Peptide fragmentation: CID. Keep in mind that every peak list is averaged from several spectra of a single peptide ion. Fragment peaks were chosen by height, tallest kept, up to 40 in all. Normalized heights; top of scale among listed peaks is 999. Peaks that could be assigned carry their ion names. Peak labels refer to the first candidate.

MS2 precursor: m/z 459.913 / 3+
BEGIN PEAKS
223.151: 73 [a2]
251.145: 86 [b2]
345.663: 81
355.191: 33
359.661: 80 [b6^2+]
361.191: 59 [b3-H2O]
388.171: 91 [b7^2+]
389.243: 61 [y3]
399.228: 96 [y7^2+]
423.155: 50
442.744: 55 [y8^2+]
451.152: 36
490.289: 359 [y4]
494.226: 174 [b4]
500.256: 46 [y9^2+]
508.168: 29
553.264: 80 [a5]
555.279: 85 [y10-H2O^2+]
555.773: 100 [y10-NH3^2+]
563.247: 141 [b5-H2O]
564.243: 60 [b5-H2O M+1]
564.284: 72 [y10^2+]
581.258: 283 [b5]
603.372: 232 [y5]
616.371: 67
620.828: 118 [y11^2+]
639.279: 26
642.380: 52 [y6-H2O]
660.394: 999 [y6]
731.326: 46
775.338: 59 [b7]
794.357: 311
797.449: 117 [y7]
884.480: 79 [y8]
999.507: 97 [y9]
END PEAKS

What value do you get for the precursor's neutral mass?
It is 1376.717 Da, since (m/z − 1.00728) × 3 gives that value.

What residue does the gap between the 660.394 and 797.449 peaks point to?
It works out to 137.055, which fits histidine (H) (residue mass 137.059).

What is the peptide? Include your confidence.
{"HLQDSHGITTIR": 0.99}

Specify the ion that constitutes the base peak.
The peak at m/z 660.394 belongs to y6, i.e. the last 6 residues (GITTIR), charge 1+.

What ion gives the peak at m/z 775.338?
m/z 775.338 is labelled b7, which refers to the first 7 residues (HLQDSHG), charge 1+.

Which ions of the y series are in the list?
y3, y4, y5, y6, y7, y8, y9, y10 and y11.

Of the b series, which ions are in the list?
b2, b4, b5, b6 and b7.